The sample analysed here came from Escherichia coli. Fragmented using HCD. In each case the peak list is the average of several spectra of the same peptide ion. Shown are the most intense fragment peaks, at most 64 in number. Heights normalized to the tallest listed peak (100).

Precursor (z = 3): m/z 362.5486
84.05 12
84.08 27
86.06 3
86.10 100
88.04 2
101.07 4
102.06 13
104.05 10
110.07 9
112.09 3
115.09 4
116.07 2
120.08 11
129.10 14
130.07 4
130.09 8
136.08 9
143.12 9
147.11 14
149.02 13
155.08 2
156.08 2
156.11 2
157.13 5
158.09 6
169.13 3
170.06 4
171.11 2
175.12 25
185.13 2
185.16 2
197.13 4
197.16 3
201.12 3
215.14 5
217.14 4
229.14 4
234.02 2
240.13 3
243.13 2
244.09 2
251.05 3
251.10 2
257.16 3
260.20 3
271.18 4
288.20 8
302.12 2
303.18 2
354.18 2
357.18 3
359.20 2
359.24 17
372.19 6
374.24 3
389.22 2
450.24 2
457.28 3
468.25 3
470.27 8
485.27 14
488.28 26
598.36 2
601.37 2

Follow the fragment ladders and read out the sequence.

Precursor m/z 362.5486, charge 3+, neutral mass 1084.624 Da.

The y series goes from the C-terminus, and its starting value is water plus a proton (19.018):
y1 175.12: +156.10 = R
y2 288.20: +113.08 = L/I
y3 359.24: +71.04 = A
y4 488.28: +129.04 = E
y5 601.37: +113.09 = L/I
Interval from the last y ion to the full peptide (MH+): 484.26 = a gap (residues unknown)

b series, N-terminal residue first, counted from a proton (1.007):
b2 257.16: +256.15 = a gap consistent with K + Q
b3 372.19: +115.03 = D
b4 485.27: +113.08 = L/I
b5 598.36: +113.09 = L/I

Result: [256.15 Da]DLLEALR, incomplete where a mass is shown. Read L as L or I.

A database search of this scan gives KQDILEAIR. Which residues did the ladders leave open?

256.15 = KQ (calculated 256.154)
Its calculated mass is 1084.624 Da, and the precursor gives 1084.624.

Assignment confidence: very high, 99%
Interpreted peaks:
Imm-L/I 86.10
Imm-K-17 84.08
y(4) 488.28
y(1) 175.12
y(3) 359.24
b(4) 485.27
Imm-E 102.06
Imm-E-18 84.05
b(2)-18(2+) 120.08
y(4)-18 470.27
y(2) 288.20
b(3) 372.19
y(1)-17 158.09
AI-28 internal 157.13
LE-28 internal 215.14
Imm-Q 101.07
y(2)-17 271.18
a(4) 457.28
QDI internal 357.18
b(2)-17 240.13
b(4)-17 468.25
Imm-R-17 112.09
b(2) 257.16
AI internal 185.13
y(5) 601.37
Imm-D 88.04
b(3)-18 354.18
LE internal 243.13
b(5) 598.36
QD internal 244.09